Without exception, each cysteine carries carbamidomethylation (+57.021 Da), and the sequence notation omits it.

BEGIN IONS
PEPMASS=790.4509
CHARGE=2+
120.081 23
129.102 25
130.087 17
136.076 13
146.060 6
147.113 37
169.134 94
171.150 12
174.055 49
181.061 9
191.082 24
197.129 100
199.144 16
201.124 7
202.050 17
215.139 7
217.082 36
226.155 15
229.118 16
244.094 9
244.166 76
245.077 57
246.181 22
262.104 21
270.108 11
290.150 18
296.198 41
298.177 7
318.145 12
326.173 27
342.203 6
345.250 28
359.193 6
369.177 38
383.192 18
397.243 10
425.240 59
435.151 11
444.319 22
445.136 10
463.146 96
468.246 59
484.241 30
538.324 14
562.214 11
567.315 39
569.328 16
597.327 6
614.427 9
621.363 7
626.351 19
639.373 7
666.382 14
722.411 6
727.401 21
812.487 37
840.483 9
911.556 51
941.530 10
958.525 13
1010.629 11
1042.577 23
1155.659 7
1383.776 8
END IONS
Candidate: PVVEITTITGPIDPK 99%
Modifications: none; Formula: C72H122N16O23; Precursor mass error: +0.2 ppm; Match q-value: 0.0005; Peptide ends: one end was not made by the enzyme
Identified fragments:
129.102  y1-18
130.087  y1-17
147.113  y1
169.134  a2
197.129  b2
226.155  y2-18
244.166  y2
296.198  b3
326.173  int(PID)
342.203  int(VEI)
359.193  y3
383.192  int(GPID)
397.243  a4
425.240  b4
538.324  b5
569.328  y5
621.363  b6-18
626.351  y6
639.373  b6
722.411  b7-18
727.401  y7
840.483  y8
941.530  y9
1042.577  y10
1155.659  y11
1383.776  y13

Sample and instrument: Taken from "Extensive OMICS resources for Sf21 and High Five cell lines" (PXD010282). The study covers Spodoptera frugiperda and Trichoplusia ni. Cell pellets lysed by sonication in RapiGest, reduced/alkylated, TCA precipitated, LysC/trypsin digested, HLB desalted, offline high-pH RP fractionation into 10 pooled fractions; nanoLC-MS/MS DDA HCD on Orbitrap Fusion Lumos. Proteolysis was carried out with trypsin. Fragment peaks have been charge-reduced to 1+ wherever their charge could be determined.